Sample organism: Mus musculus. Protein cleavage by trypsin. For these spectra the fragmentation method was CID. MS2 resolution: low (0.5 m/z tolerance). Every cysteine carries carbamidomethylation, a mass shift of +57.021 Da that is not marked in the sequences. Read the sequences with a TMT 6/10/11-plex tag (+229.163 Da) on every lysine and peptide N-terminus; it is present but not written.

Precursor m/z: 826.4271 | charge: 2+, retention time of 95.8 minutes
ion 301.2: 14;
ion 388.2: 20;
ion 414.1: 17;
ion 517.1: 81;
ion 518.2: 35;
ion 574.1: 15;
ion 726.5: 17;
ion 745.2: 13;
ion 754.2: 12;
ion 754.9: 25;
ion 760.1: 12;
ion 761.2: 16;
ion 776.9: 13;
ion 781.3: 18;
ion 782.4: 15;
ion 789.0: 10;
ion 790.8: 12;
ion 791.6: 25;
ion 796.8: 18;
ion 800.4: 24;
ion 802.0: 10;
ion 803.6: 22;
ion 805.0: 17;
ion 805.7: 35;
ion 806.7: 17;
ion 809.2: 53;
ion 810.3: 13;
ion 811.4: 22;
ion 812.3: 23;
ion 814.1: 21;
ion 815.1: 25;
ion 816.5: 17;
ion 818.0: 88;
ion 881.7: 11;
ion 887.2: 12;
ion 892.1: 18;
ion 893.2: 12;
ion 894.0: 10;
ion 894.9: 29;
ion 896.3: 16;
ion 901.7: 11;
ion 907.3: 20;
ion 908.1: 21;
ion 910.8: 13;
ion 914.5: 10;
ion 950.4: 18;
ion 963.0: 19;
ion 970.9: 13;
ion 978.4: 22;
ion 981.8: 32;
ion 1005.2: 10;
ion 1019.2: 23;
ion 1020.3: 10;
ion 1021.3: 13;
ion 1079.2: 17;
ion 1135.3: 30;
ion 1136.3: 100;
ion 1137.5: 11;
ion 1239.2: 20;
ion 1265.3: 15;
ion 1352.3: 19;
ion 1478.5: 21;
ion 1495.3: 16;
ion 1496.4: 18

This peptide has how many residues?
12 amino acid residues.

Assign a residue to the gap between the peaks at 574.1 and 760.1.
Subtraction gives 186.0, which matches the residue mass of tryptophan (W) (186.1).

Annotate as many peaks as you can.
b1	301.2
y4	388.2
b2	414.1
y5	517.1
y5 iso1	518.2
b3	574.1
y7	745.2
b4	760.1
y8	892.1
y8 iso1	893.2
b5	907.3
b7	1135.3

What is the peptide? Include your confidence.
ALCWFLDEAAAR
Conf.: 0.99
Alternatives: n/a